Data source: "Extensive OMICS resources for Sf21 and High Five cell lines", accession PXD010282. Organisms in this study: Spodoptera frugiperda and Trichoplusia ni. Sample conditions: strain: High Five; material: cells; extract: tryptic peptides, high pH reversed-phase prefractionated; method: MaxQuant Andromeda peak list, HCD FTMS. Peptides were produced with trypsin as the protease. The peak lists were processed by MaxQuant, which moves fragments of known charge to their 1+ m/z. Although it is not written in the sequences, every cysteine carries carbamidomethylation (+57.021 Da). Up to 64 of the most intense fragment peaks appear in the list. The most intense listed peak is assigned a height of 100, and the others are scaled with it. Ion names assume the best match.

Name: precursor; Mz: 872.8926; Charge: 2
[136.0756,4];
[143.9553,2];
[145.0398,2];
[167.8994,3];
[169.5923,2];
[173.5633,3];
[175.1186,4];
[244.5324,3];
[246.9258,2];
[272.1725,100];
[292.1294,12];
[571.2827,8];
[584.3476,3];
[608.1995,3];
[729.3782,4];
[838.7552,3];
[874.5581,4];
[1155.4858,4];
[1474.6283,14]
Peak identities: 136.0756 imm(Y), 175.1186 y1, 272.1725 y2, 292.1294 b2, 571.2827 y5
Possible peptides:
1. YQVSIHESDDPSDPR - 90%
Modified residues: none
Error: +0.4 ppm
Intensity explained: 71%
Backbone bonds with an ion: 4 of 14
Order not shown by the fragments: Y1-Q2, V3-D10, P11-D13